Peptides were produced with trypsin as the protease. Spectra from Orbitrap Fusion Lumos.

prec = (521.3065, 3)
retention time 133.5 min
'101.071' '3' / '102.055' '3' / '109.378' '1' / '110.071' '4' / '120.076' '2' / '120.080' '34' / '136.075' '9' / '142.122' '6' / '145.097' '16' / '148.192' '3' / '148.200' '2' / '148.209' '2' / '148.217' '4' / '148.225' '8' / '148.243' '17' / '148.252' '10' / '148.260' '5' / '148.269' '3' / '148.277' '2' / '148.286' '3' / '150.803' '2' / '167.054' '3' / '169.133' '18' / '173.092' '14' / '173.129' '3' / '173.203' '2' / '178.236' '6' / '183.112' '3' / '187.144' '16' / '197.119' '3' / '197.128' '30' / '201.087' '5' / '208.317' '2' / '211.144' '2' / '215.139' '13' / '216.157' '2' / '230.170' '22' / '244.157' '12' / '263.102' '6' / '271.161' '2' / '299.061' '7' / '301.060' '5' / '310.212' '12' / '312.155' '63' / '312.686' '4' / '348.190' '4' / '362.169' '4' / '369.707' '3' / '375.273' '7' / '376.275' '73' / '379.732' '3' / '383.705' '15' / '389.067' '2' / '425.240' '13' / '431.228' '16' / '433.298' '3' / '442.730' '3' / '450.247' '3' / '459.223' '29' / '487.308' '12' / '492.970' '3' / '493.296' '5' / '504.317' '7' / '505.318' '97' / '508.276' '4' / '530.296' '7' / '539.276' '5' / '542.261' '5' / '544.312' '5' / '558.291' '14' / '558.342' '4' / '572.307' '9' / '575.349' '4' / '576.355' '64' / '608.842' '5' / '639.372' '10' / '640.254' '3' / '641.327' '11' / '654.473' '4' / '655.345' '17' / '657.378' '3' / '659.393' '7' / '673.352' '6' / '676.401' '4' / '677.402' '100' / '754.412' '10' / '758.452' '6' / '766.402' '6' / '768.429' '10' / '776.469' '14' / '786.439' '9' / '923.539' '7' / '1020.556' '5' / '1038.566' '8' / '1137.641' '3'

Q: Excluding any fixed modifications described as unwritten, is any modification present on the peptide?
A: The answer is yes: a TMT 6/10/11-plex tag on K12.

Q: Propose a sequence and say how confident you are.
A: ITLPVDFVTAEK(tmt) 0.99

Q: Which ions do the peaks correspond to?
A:
  102.055 imm. E
  120.080 imm. F
  145.097 TA-CO internal
  173.092 TA internal
  187.144 a2+
  197.128 b2-H2O+
  201.087 AE internal
  211.144 LP internal
  215.139 b2+
  230.170 whole tag
  244.157 y2-H2O++
  263.102 DF internal
  310.212 b3-H2O+
  312.155 PVD internal
  348.190 FVT internal
  362.169 VDF internal
  376.275 y1+
  379.732 y5-H2O++
  425.240 LPVD internal
  459.223 PVDF internal
  487.308 y2-H2O+
  505.318 y2+
  558.291 PVDFV internal
  558.342 y3-H2O+
  576.355 y3+
  608.842 y9-H2O++
  639.372 b6+
  659.393 y4-H2O+
  677.402 y4+
  768.429 b7-H2O+
  776.469 y5+
  786.439 b7+
  923.539 y6+
  1020.556 y7-H2O+
  1038.566 y7+
  1137.641 y8+